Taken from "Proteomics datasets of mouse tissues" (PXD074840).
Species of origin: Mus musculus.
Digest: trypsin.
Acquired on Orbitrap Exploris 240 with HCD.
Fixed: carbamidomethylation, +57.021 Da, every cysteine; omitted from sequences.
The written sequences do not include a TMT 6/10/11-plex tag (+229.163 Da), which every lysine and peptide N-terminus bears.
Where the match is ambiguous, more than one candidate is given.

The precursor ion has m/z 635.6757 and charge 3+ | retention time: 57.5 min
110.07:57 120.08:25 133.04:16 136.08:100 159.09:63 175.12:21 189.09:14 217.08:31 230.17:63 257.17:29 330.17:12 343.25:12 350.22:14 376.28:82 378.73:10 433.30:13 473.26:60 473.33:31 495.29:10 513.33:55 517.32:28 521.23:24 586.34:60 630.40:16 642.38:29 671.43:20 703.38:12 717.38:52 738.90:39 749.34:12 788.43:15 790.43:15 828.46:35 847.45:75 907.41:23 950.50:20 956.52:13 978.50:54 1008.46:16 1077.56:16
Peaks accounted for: imm(H) = 110.07, imm(C(cam)) = 133.04, imm(W) = 159.09, cleaved tag = 230.17, y2^2 = 257.17, y1 = 376.28, y2 = 513.33, b3 = 517.32, b4 = 630.40, y3 = 642.38, b5 = 790.43, y4 = 828.46, b6 = 847.45, a7 = 950.50, b7 = 978.50, b8 = 1077.56
Proposed sequence: SLSLCGMVWEHK
Assignment confidence: 99%
Other candidates: nothing close
Modifications: only the fixed ones; Formula: C79[13C]8H139N19[15N]2O22S2; Theoretical neutral mass: 1904.0054 Da; Precursor error: -0.1 ppm; Observed mass: 1904.005 Da; Residues the ladder does not order: S1-S3